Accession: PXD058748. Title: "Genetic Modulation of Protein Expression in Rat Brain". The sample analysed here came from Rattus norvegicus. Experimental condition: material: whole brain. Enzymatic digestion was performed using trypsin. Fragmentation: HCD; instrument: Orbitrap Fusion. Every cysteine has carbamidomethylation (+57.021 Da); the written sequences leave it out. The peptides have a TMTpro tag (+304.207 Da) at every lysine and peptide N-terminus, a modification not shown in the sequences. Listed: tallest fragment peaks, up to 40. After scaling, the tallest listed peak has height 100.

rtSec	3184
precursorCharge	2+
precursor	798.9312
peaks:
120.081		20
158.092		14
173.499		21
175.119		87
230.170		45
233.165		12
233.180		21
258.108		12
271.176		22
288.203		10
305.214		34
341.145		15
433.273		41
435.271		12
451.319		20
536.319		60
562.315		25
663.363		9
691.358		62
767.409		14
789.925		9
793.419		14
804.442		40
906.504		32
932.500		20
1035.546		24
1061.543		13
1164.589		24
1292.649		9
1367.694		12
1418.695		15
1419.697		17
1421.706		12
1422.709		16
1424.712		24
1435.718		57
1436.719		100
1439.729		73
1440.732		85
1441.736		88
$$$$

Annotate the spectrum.
120.081: imm. F
158.092: y1-17
175.119: y1
258.108: int(QE)
271.176: y2-17
288.203: y2
305.214: whole tag
433.273: b1
435.271: y3
536.319: y4
562.315: b2
663.363: a3
691.358: b3
789.925: prec-18^2
793.419: y6
804.442: b4
906.504: y7
932.500: b5
1035.546: y8
1061.543: b6
1164.589: y9

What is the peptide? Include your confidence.
QEEIQETFIR
P(correct): 0.99